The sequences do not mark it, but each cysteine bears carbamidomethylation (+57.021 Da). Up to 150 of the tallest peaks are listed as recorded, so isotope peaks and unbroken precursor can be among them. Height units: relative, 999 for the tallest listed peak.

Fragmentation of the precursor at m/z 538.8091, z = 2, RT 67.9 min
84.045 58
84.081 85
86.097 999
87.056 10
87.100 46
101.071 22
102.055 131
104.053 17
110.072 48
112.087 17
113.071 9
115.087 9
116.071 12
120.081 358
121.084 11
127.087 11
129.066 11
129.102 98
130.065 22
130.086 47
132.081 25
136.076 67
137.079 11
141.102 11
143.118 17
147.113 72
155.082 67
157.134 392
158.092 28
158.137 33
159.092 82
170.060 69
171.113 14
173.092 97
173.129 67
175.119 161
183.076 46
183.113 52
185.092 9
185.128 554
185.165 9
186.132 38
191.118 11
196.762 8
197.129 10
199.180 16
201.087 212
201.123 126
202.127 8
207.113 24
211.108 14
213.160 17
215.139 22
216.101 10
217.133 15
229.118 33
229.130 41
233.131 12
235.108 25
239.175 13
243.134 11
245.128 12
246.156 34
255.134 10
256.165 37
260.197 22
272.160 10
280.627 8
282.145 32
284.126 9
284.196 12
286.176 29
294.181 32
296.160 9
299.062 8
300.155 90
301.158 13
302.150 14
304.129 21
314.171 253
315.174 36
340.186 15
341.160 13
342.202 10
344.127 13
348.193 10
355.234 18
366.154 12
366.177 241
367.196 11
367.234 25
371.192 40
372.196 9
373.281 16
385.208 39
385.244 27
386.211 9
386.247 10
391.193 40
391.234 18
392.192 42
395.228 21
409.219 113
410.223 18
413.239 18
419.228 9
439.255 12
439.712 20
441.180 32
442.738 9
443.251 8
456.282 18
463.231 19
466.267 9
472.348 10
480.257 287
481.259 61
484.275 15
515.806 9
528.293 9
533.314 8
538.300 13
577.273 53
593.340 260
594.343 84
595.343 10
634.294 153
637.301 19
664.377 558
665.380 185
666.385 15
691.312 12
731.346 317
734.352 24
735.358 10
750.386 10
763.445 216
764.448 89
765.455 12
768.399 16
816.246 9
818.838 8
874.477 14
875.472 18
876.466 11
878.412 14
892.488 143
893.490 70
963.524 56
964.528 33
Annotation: 175.119 is y(1) +R, 246.156 is y(2) +A, 409.219 is y(3) +Y, 480.257 is y(4) +A, 593.340 is y(5) +L, 664.377 is y(6) +A, 763.445 is y(7) +V, 892.488 is y(8) +E, 963.524 is y(9) +A, 185.128 is b(2) +LA, 314.171 is b(3) +E, 413.239 is b(4) +V, 484.275 is b(5) +A, 158.092 is y(1)-NH3, 229.130 is y(2)-NH3, 392.192 is y(3)-NH3, 463.231 is y(4)-NH3, 874.477 is y(8)-H2O, 296.160 is b(3)-H2O, 395.228 is b(4)-H2O, 466.267 is b(5)-H2O, 157.134 is a(2), 286.176 is a(3), 385.244 is a(4), 456.282 is a(5), 143.118 is internal VA-CO, 171.113 is internal VA, 173.092 is internal AE-CO, 183.076 is internal AE-H2O, 201.087 is internal AE, 201.123 is internal EV-CO, 207.113 is internal AY-CO, 211.108 is internal EV-H2O, 229.118 is internal EV, 235.108 is internal AY, 256.165 is internal ALA, 284.196 is internal VAL, 348.193 is internal LAY, 355.234 is internal VALA, 371.192 is internal AEVA, 419.228 is internal ALAY, 84.045 is immonium E-H2O, 86.097 is immonium L/I, 102.055 is immonium E, 112.087 is immonium R-NH3, 136.076 is immonium Y, 87.100 is immonium L/I 13C, 137.079 is immonium Y 13C, 158.137 is a(2) 13C, 186.132 is b(2) 13C, 202.127 is internal EV-CO 13C, 315.174 is b(3) 13C, 372.196 is internal AEVA 13C, 386.247 is a(4) 13C, 410.223 is y(3) 13C, 481.259 is y(4) 13C, 594.343 is y(5) 13C, 595.343 is y(5) 13C2, 665.380 is y(6) 13C, 666.385 is y(6) 13C2, 764.448 is y(7) 13C, 765.455 is y(7) 13C2, 893.490 is y(8) 13C, 964.528 is y(9) 13C
Suggested sequence: LAEVALAYAR (99%)
Mods: none
Molecular formula: C49H81N13O14
Theoretical neutral mass: 1075.6026 Da
Bond coverage: 9 of 9
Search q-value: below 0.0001
Measured neutral mass: 1075.604 Da
Order not fixed by the main ion series: none
Likely co-fragmented peptide: IEGRPGASLPPMDFK/3 at m/z 538.95, with 147.113 is y(1), 243.134 is b(2), 294.181 is y(2), 300.155 is b(3), 637.301 is y(5), 734.352 is y(6), 768.399 is b(8)

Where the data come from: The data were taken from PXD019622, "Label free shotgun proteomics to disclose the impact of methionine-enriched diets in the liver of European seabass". Sampled organism(s): Dicentrarchus labrax. Protein cleavage by trypsin. The mass spectrometer was Q Exactive.